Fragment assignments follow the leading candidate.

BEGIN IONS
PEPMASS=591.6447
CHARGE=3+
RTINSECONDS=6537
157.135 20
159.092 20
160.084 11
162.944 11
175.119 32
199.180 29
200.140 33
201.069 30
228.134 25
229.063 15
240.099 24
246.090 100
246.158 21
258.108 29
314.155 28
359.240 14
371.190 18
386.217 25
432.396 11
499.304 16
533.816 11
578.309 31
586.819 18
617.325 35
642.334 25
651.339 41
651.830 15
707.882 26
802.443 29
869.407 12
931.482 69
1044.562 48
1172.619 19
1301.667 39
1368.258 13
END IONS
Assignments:
mz,ion
175.119,y1+
246.158,y2+
359.240,y3+
617.325,y5+
802.443,y6+
931.482,y7+
1044.562,y8+
1172.619,y9+
586.819,y9++
1301.667,y10+
651.339,y10++
707.882,y11++
246.090,b2+
578.309,y9-NH3++
642.334,y10-H2O++
229.063,b2-NH3+
200.140,internal NI-CO
228.134,internal NI
240.099,internal EQ-H2O
258.108,internal EQ
371.190,internal IEQ
Possible identities:
1) MNIIEQIEK[Carbamidomethyl]EEIAR (strong)
Formula: C75H129N21O26S; Calculated monoisotopic mass: 1771.9138 Da; Bond coverage: 11 of 13; Source protein: Large ribosomal subunit protein bL19 (rplS, Q1LQD9); Protein's organism: Cupriavidus metallidurans; Residues the ladder does not order: M1-N2

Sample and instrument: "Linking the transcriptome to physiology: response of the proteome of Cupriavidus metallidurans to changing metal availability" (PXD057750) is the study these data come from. Species of origin: Cupriavidus metallidurans CH34. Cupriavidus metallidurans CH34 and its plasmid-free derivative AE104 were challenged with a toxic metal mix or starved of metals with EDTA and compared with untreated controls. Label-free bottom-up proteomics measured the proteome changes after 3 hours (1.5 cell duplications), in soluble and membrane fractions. Sample conditions: medium: Tris-buffered mineral salt medium with sodium gluconate. The protein sample was treated with trypsin for digestion. Measured on Orbitrap Exploris 480 (HCD).